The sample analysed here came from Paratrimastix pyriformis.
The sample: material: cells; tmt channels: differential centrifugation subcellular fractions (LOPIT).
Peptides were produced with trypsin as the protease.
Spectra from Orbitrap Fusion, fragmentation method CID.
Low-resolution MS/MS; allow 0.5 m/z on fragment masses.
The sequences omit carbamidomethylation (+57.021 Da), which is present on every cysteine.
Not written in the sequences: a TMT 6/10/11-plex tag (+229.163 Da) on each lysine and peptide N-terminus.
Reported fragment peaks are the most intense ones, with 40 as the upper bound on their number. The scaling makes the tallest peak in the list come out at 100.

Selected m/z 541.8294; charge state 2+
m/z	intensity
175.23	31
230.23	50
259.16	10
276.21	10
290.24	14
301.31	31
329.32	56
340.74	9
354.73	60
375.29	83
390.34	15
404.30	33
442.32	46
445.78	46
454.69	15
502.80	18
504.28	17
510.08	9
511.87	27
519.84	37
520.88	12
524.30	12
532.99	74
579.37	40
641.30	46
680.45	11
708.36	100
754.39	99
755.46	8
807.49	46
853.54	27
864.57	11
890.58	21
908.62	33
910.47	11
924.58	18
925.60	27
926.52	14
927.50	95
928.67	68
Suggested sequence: VLHEVTR
Posterior probability: 0.99
Mods: only the fixed ones
Error: -0.4 ppm
Matched intensity: 62%
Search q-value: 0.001
Protein match: Narbonolide/10-deoxymethynolide synthase PikA1 (PAPYR_8948, A0ABQ8U9J5)
Organism: Paratrimastix pyriformis
Observed mass: 1081.644 Da
Residues the ladder does not order: none
Labelled peaks: 175.23: y1, 259.16: y2-NH3, 276.21: y2, 301.31: a1, 329.32: b1, 354.73: b4 2+, 375.29: y3, 404.30: b5 2+, 442.32: b2, 504.28: y4, 532.99: parent-H2O 2+, 579.37: b3, 641.30: y5, 680.45: a4, 708.36: b4, 754.39: y6, 755.46: y6 isotope, 807.49: b5, 890.58: b6-H2O, 908.62: b6